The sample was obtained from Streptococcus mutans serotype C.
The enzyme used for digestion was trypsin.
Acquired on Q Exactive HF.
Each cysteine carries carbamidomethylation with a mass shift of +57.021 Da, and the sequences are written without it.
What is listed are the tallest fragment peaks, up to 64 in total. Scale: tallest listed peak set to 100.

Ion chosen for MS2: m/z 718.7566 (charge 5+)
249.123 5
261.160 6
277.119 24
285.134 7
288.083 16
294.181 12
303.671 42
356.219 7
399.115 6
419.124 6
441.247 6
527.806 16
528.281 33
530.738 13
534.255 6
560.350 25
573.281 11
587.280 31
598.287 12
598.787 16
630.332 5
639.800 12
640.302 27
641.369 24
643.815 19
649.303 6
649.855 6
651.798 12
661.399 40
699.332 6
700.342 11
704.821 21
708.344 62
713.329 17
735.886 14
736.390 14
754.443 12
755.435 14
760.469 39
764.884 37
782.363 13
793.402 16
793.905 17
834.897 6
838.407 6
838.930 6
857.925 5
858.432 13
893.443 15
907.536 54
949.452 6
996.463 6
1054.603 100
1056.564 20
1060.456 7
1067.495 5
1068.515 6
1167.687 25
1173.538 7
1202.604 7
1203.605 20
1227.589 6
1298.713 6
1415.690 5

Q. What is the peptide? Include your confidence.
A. STFKDHNTELLELFEAEDGDMIFFVTGSLKR
Chance of being right: 99%

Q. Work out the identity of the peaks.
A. internal TF at 249.123, internal LF at 261.160, internal FE at 277.119, internal DGD at 288.083, internal ELL at 356.219, internal DGDM at 419.124, y9++ at 527.806, b9++ at 530.738, y5 at 560.350, b10++ at 587.280, b11++ at 643.815, y6 at 661.399, b12-H2O++ at 699.332, b12++ at 708.344, y13++ at 735.886, y13++ iso1 at 736.390, y7 at 760.469, b13++ at 764.884, y14++ at 793.402, y14++ iso1 at 793.905, b14++ at 838.407, y15++ at 857.925, y16++ at 893.443, y8 at 907.536, y17-NH3++ at 949.452, y9 at 1054.603, b9 at 1060.456, y10 at 1167.687, b10 at 1173.538, y11 at 1298.713, b12 at 1415.690
Likely also present: FHNFHVVDAQTEIEFDDAIISFFK, charge 4, m/z 718.10; its peaks: b2 at 285.134, y2 at 294.181, y3 at 441.247, y4 at 528.281, y6 at 754.443, b8 at 996.463, y10 at 1202.604